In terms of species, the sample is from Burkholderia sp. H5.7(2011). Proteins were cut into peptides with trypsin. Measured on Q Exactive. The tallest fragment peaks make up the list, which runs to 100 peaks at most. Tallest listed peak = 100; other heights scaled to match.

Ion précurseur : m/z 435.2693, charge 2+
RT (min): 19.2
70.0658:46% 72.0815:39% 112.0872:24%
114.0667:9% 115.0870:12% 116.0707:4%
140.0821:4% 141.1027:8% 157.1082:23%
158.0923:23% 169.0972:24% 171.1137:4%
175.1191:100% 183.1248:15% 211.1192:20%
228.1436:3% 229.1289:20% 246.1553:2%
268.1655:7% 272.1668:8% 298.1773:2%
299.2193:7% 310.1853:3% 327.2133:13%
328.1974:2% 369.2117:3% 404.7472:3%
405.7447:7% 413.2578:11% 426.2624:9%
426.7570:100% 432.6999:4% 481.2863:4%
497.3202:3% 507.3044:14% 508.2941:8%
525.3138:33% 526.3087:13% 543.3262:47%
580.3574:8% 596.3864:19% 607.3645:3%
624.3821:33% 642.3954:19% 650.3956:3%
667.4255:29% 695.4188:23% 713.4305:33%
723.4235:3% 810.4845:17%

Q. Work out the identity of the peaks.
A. 70.0658 is P immonium, 72.0815 is V immonium, 112.0872 is R-NH3 immonium, 141.1027 is int(PA-CO), 157.1082 is y1-H2O, 158.0923 is y1-NH3, 169.0972 is int(PA), 171.1137 is int(AV), 175.1191 is y1, 211.1192 is b2-NH3, 228.1436 is b2, 229.1289 is y2-NH3, 246.1553 is y2, 272.1668 is y5++, 298.1773 is int(SIP), 299.2193 is a3, 310.1853 is b3-NH3, 327.2133 is b3, 369.2117 is int(SIPA), 426.2624 is precursor-H2O++, 426.7570 is precursor-NH3++, 525.3138 is y5-H2O, 543.3262 is y5, 596.3864 is a6, 607.3645 is b6-NH3, 624.3821 is b6, 642.3954 is y6, 667.4255 is a7, 695.4188 is b7, 713.4305 is y7

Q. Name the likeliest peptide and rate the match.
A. RAVSIPAR
Confidence: fairly confident, 90%